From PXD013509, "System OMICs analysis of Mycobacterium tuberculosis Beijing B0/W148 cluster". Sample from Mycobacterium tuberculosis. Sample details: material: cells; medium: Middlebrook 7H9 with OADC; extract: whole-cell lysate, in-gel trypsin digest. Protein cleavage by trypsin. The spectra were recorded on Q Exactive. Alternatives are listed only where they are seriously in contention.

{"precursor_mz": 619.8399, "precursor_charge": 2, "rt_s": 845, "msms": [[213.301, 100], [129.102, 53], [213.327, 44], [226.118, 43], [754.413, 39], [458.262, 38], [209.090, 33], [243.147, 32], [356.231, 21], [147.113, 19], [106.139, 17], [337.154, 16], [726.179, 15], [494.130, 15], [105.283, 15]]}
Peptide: NKIEPQAPVDK
Confidence: confident
Modifications: none
Calculated monoisotopic mass: 1237.6667 Da
Precursor mass error: -1.1 ppm
Intensity explained: 49%
Bond coverage: 5 of 10
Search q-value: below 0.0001
From protein: Glutamine synthetase (glnA1, P9WN39)
Precursor neutral mass: 1237.665 Da
Explained peaks:
y1-H2O 129.102
y1 147.113
b2-NH3 226.118
b2 243.147
b3 356.231
y4 458.262
y7 754.413